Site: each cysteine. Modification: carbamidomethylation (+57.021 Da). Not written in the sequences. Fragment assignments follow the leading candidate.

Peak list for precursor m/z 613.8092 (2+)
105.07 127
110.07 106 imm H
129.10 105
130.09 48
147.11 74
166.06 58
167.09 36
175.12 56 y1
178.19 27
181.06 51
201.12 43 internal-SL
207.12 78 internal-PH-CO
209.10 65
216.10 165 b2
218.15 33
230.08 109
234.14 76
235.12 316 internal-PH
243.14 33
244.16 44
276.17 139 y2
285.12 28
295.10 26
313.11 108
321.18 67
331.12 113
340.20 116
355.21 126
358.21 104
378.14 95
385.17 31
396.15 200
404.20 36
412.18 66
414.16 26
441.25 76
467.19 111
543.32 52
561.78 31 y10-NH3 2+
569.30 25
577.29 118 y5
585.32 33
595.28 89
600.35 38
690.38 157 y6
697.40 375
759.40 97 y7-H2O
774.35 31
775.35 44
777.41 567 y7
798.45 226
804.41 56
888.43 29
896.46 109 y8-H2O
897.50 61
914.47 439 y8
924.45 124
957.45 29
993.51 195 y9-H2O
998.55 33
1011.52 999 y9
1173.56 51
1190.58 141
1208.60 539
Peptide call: SQPHSLATETR
Est. probability: 99%
Competing matches: none
Modified residues: none
Formula: C50H83N17O19
Precursor error: -1.0 ppm
Share of listed intensity explained: 46%
Measured neutral mass: 1225.604 Da

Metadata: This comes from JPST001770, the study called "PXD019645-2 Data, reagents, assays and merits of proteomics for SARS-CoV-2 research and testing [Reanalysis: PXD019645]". Cleavage enzyme: trypsin. The spectra were recorded on Orbitrap Fusion Lumos.